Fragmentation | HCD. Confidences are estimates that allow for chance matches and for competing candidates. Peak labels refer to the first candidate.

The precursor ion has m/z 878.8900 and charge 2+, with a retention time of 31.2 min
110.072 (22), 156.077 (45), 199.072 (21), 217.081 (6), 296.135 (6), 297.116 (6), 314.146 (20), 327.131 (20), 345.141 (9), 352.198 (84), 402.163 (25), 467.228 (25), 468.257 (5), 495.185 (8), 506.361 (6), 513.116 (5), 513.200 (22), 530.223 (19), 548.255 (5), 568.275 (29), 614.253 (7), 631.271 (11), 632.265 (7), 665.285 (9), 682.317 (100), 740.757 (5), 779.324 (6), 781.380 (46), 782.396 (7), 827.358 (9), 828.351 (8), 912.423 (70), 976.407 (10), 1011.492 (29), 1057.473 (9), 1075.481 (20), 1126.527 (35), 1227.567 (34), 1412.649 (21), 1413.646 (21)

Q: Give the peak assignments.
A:
* 156.08 = y1 +H
* 352.20 = y3 +PV
* 467.23 = y4 +D
* 568.28 = y5 +T
* 682.32 = y6 +N
* 781.38 = y7 +V
* 912.42 = y8 +M
* 1011.49 = y9 +V
* 1126.53 = y10 +D
* 1227.57 = y11 +T
* 1412.65 = y13 +GQ
* 217.08 = b2 +DT
* 345.14 = b3 +Q
* 402.16 = b4 +G
* 530.22 = b5 +Q
* 631.27 = b6 +T
* 976.41 = b9 +DVM
* 1075.48 = b10 +V
* 665.29 = y6-NH3
* 199.07 = b2-H2O
* 327.13 = b3-H2O
* 513.20 = b5-NH3
* 614.25 = b6-NH3
* 827.36 = b8-H2O
* 828.35 = b8-NH3
* 1057.47 = b10-H2O
* 314.15 = int(QGQ)
* 110.07 = immonium H
* 1413.65 = y13 M+1

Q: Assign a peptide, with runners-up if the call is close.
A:
1. DTQGQTDVMVNTDPVH, 99%

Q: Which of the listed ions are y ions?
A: y1, y3, y4, y5, y6, y7, y8, y9, y10, y11 and y13.

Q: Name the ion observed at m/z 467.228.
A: The peak at m/z 467.228 comes from y4, that is, the last 4 residues (DPVH), charge 1+.

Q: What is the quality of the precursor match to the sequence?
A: Theoretical m/z 878.8940; mass error -4.5 ppm.

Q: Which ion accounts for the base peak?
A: The identity of the m/z 682.317 peak is y6: the last 6 residues (NTDPVH), charge 1+.